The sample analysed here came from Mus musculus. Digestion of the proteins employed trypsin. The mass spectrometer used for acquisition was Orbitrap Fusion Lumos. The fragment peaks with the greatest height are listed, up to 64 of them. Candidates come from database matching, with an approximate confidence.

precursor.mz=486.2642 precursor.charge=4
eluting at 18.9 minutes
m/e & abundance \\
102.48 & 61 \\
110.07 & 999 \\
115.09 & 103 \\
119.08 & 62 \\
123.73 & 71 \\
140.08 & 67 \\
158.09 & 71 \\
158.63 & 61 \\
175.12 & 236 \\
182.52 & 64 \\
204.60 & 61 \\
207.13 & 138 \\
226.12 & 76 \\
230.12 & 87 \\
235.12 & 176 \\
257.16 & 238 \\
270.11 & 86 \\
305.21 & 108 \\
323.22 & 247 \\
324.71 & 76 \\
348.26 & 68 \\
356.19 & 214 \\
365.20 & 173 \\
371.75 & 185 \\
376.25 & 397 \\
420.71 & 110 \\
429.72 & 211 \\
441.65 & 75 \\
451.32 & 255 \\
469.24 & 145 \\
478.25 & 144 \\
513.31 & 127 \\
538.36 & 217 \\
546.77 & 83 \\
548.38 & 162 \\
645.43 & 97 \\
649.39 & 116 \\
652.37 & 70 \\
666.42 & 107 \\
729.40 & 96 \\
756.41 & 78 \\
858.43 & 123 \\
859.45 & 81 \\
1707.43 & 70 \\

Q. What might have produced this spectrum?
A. (tmtpro)-AHTDEPHSPQSK(tmtpro)
Chance of being right: 99%
Also possible: nothing close

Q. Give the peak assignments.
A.
- 451.32: y1
- 538.36: y2
- 666.42: y3
- 376.25: b1
- 513.31: b2
- 257.16: b2²⁺
- 729.40: b4
- 365.20: b4²⁺
- 858.43: b5
- 429.72: b5²⁺
- 478.25: b6²⁺
- 546.77: b7²⁺
- 649.39: y3-NH3
- 324.71: y3-H2O²⁺
- 356.19: b4-H2O²⁺
- 420.71: b5-H2O²⁺
- 469.24: b6-H2O²⁺
- 348.26: a1
- 207.13: int. PH-CO
- 226.12: int. PQ
- 235.12: int. PH
- 110.07: imm H
- 305.21: tag ion

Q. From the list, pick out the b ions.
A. b1, b2, b4, b5, b6 and b7.

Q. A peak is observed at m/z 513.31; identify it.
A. Identity of m/z 513.31: b2 - the first 2 residues (AH), charge 1+.

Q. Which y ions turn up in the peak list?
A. y1, y2 and y3.

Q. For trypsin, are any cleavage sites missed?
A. None present.